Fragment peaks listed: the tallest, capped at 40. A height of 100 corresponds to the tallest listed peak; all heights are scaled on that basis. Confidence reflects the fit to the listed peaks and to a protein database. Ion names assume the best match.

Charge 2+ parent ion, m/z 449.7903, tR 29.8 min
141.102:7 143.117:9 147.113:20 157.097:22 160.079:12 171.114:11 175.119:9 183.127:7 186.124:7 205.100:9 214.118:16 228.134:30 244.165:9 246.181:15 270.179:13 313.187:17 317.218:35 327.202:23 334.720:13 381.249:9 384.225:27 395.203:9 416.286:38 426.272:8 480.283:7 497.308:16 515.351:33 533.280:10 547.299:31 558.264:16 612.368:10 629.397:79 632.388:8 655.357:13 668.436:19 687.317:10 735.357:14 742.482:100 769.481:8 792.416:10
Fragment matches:
mz,ion
143.117,int VA-CO
147.113,y1
157.097,b2
171.114,int VA
186.124,int NV-CO
214.118,int NV
228.134,int LN
246.181,y2
270.179,b3
313.187,int NVV
317.218,y3
327.202,int VLN
384.225,b4
416.286,y4
426.272,int VLNV
515.351,y5
612.368,y6-NH3
629.397,y6
742.482,y7
Peptide matches:
- GVLNVVAVK (confidence 0.99)
Mods: none | Elemental formula: C41H75N11O11 | Error: +1.4 ppm | Matched intensity: 68% | Bonds covered: 7 of 8 | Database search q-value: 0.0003 | Precursor neutral mass: 897.566 Da | Order not shown by the fragments: G1-V2

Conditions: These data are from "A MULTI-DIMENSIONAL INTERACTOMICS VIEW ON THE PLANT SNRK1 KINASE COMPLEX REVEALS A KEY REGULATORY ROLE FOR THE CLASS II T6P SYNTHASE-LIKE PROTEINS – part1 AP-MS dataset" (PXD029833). Sampled organism(s): Arabidopsis thaliana. GSrhino tag affinity purification on IgG magnetic beads from total protein extracts (some with DSP cross-linking or digitonin, or TAP), on-bead or in-solution Trypsin/Lys-C digestion, label-free LC-MS/MS on LTQ Orbitrap Velos or Q Exactive. Proteolytic enzyme: trypsin.